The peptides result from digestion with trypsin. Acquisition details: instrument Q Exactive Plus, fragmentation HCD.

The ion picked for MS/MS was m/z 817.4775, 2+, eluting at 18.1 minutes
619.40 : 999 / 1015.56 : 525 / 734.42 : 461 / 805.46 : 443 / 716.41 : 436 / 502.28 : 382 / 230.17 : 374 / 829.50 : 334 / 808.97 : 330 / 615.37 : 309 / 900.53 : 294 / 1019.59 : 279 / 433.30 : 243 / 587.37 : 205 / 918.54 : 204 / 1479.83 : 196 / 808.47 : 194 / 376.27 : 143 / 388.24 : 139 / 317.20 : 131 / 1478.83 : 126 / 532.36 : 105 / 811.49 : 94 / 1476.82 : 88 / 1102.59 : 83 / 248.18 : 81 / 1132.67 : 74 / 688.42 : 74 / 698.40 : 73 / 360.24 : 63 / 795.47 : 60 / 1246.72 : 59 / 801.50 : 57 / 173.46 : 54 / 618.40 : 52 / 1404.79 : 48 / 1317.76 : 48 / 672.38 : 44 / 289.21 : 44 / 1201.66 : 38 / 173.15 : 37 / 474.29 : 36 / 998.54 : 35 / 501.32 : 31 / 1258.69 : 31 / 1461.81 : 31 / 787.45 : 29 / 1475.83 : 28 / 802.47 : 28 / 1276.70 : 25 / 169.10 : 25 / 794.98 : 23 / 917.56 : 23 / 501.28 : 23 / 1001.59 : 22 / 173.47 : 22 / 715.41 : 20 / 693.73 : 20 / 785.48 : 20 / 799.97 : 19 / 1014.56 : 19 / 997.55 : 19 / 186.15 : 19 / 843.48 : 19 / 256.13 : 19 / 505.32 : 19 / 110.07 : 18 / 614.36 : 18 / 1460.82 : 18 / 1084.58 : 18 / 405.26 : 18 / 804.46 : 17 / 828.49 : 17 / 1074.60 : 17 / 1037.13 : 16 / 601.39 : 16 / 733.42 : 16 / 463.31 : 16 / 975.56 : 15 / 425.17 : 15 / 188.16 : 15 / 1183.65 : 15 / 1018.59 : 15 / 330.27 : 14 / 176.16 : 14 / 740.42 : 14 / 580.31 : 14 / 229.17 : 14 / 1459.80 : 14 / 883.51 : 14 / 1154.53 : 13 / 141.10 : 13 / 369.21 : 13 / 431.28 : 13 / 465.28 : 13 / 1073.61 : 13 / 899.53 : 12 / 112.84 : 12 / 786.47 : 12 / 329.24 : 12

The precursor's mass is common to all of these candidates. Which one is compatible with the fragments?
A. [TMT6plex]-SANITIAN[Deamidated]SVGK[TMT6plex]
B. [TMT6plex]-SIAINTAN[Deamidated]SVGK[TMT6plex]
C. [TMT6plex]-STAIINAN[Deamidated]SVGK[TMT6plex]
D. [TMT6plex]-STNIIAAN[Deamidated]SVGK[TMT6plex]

The answer is [TMT6plex]-SANITIAN[Deamidated]SVGK[TMT6plex], option A. Matches among the b and y ions: 22 for A, 15 for B, 14 for C and 14 for D.

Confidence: high, 99%
Peak annotations: 619.40: y4, 1015.56: b8, 734.42: y5, 805.46: y6, 716.41: b5, 502.28: b3, 230.17: whole tag, 829.50: b6, 808.97: prec-NH3²⁺, 615.37: b4, 900.53: b7, 1019.59: y8, 433.30: y2, 587.37: a4, 918.54: y7, 808.47: prec-H2O²⁺, 376.27: y1, 388.24: b2, 317.20: b1, 532.36: y3, 811.49: b6-H2O, 1102.59: b9, 1132.67: y9, 688.42: a5, 698.40: b5-H2O, 360.24: a2, 1246.72: y10, 801.50: a6, 1317.76: y11, 289.21: a1, 1201.66: b10, 474.29: a3, 998.54: b8-NH3, 1258.69: b11, 787.45: y6-H2O, 997.55: b8-H2O, 1084.58: b9-H2O, 1074.60: a9, 601.39: y4-H2O, 1183.65: b10-H2O, 883.51: b7-NH3